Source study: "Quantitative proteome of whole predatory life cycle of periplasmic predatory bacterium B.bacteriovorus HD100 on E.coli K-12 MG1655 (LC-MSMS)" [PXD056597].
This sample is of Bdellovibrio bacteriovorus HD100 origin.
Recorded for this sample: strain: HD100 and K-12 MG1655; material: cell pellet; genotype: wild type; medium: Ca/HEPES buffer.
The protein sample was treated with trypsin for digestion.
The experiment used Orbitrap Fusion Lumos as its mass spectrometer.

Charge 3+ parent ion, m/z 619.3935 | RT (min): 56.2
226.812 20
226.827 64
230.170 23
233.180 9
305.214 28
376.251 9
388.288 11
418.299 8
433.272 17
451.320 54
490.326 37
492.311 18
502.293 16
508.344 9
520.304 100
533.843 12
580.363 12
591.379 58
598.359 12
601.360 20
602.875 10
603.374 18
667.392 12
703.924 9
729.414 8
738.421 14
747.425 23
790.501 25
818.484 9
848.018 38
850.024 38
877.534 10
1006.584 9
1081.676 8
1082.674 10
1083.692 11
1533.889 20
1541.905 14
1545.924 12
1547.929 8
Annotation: [(451.320, "y1 +K[TMTpro]"), (580.363, "y2 +E"), (790.501, "y4 +PI"), (877.534, "y5 +S"), (1006.584, "y6 +E"), (418.299, "b1 +[TMTpro]-L"), (490.326, "b3++ +K[TMTpro]E"), (533.843, "b4++ +S"), (305.214, "tag ion")]
Top candidate: [TMTpro]-LK[TMTpro]ESPIEK[TMTpro]
Match confidence: almost certain
Chemical formula: C66[13C]21H149N13[15N]6O23
Theoretical neutral mass: 1855.1600 Da
Matched intensity: 23%
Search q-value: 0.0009
Neutral mass: 1855.159 Da
Order taken from the database: P5-I6